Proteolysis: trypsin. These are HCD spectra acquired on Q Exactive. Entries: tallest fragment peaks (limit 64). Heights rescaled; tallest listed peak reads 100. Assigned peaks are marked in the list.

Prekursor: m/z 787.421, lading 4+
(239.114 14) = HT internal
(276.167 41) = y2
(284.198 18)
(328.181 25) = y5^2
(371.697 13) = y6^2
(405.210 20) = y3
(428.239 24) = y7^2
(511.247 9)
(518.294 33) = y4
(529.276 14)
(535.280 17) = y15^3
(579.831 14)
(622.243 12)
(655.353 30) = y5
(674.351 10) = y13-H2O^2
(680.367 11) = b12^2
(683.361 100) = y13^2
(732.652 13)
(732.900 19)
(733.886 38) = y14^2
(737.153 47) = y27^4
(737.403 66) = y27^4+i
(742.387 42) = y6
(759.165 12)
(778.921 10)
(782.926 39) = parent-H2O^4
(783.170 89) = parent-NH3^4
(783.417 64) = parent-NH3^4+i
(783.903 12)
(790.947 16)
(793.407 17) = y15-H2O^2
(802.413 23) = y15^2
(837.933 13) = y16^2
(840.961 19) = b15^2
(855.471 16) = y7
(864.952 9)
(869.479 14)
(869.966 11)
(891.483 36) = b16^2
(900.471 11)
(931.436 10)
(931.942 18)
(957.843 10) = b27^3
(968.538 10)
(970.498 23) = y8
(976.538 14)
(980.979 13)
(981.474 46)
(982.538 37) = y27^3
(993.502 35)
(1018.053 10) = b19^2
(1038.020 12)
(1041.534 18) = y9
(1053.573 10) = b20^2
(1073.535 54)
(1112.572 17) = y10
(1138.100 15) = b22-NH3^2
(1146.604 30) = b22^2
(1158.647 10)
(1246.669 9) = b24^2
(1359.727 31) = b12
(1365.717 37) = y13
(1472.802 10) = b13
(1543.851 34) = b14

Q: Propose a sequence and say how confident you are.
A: NSPLVSRLTLYDIAHTPGVAADLSHIETR
Confidence in the match: 99%